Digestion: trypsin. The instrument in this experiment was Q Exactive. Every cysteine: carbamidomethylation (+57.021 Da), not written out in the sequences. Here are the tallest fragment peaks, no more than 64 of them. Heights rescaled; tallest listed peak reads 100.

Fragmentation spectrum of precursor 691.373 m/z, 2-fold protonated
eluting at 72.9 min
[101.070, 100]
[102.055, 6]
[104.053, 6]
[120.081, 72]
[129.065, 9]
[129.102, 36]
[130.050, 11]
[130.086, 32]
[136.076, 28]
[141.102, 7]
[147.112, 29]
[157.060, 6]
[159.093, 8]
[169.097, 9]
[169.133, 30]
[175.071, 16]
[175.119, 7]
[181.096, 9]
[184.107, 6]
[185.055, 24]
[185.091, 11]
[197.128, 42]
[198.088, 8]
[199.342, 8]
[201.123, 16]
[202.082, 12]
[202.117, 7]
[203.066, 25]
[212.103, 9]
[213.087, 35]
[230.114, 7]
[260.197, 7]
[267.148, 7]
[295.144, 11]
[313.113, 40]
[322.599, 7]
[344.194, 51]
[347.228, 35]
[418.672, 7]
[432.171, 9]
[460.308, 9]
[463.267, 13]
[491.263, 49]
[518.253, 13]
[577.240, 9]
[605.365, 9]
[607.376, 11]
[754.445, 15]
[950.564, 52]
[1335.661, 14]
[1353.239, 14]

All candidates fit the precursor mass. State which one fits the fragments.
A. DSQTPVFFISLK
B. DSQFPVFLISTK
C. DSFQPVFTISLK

A
In terms of matched b and y ions, the counts are 9 for A, 2 for B and 5 for C.

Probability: 99%
Assignments:
147.112	y1 +K
260.197	y2 +L
347.228	y3 +S
460.308	y4 +I
607.376	y5 +F
754.445	y6 +F
950.564	y8 +PV
203.066	b2 +DS
432.171	b4 +QT
129.102	y1-H2O
130.086	y1-NH3
185.055	b2-H2O
313.113	b3-H2O
175.071	a2
344.194	internal-PVF
491.263	internal-PVFF
101.070	Imm-Q
120.081	Imm-F